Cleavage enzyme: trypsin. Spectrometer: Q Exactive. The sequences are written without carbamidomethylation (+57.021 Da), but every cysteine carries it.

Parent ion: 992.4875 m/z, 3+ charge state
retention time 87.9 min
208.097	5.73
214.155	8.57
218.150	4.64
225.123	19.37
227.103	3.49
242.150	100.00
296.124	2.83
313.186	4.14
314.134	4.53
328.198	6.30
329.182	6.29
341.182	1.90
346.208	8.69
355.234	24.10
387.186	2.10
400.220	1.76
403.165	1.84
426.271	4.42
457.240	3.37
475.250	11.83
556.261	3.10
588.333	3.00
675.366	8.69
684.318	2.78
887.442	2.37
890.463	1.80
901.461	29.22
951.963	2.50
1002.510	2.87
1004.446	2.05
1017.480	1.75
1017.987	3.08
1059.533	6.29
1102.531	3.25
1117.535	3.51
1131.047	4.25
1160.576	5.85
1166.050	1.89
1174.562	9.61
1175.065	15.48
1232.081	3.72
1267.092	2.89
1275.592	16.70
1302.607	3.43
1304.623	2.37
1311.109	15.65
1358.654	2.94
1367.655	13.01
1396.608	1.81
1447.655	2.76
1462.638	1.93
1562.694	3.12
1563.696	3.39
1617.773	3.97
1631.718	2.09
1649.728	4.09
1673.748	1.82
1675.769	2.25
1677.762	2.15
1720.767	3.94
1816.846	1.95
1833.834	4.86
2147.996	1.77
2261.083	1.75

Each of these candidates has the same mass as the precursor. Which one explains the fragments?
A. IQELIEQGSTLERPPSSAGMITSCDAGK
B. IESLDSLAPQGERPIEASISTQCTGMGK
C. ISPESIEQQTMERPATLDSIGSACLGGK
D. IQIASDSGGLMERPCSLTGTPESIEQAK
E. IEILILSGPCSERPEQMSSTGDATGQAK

D - IQIASDSGGLMERPCSLTGTPESIEQAK.

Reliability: very high
Fragment annotation: 214.155 (a2), 218.150 (y2), 225.123 (b2-NH3), 227.103 (int PE), 242.150 (b2), 296.124 (int PES-H2O), 313.186 (int QIA), 314.134 (int PES), 328.198 (y3-H2O), 329.182 (y3-NH3), 346.208 (y3), 355.234 (b3), 387.186 (int IASD), 400.220 (int QIAS), 426.271 (b4), 457.240 (y4-H2O), 475.250 (y4), 556.261 (int PESIE), 588.333 (y5), 675.366 (y6), 684.318 (int PESIEQ), 887.442 (y16 2+), 901.461 (y8), 951.963 (y17 2+), 1002.510 (y9), 1017.480 (y18 2+), 1017.987 (y18 2+ 13C), 1059.533 (y10), 1102.531 (y20 2+), 1131.047 (y21 2+), 1160.576 (y11), 1166.050 (y22-NH3 2+), 1174.562 (y22 2+), 1175.065 (y22 2+ 13C), 1232.081 (y23 2+), 1275.592 (y24 2+), 1302.607 (y25-NH3 2+), 1311.109 (y25 2+), 1367.655 (y26 2+), 1617.773 (y15), 2261.083 (y21)